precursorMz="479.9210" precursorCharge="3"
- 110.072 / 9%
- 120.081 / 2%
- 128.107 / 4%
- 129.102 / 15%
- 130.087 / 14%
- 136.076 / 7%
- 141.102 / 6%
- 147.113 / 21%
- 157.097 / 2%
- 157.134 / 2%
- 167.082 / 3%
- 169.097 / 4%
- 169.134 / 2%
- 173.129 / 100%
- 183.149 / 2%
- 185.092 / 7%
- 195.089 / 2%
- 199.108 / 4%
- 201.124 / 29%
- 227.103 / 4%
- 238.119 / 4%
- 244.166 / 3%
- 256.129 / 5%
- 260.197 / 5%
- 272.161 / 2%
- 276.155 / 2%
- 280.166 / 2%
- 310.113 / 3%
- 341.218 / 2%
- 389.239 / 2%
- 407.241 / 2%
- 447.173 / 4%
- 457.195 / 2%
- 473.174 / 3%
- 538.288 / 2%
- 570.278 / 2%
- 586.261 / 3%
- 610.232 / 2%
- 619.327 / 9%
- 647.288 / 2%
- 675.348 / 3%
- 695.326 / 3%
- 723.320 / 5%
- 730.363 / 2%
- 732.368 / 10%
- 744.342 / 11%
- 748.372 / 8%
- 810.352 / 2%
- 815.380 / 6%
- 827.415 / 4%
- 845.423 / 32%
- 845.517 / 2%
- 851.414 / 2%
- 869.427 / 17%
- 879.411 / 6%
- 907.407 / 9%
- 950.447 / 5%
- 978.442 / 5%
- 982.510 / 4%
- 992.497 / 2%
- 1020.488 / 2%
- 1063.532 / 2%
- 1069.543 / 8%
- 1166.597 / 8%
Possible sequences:
#1 SLAPSIHGHDYIK 0.99
Share of listed intensity explained: 66%
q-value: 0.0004
Measured neutral mass: 1436.741 Da
Marked peaks: 110.072 Imm-H | 129.102 y_1-H2O+ | 130.087 y_1-NH3+ | 136.076 Imm-Y | 141.102 int. AP-CO | 147.113 y_1+ | 157.097 int. PS-CO | 167.082 int. PS-H2O | 169.097 int. AP | 173.129 a_2+ | 185.092 int. PS | 195.089 int. HG | 201.124 b_2+ | 238.119 int. APS-H2O | 244.166 a_3+ | 256.129 int. APS | 260.197 y_2+ | 272.161 b_3+ | 310.113 int. GHD | 447.173 int. HGHD | 538.288 y_4+ | 675.348 y_5+ | 732.368 y_6+ | 851.414 y_7-H2O+ | 869.427 y_7+ | 982.510 y_8+ | 1069.543 y_9+ | 1166.597 y_10+

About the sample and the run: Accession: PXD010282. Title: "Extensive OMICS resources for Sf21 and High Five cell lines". The study covers Spodoptera frugiperda and Trichoplusia ni. Experimental condition: strain: Sf21; material: cells; extract: tryptic peptides, high pH reversed-phase prefractionated; method: MaxQuant Andromeda peak list, HCD FTMS. The peptides result from digestion with trypsin. Fragment m/z values are singly charged equivalents where a charge could be assigned, and as recorded otherwise.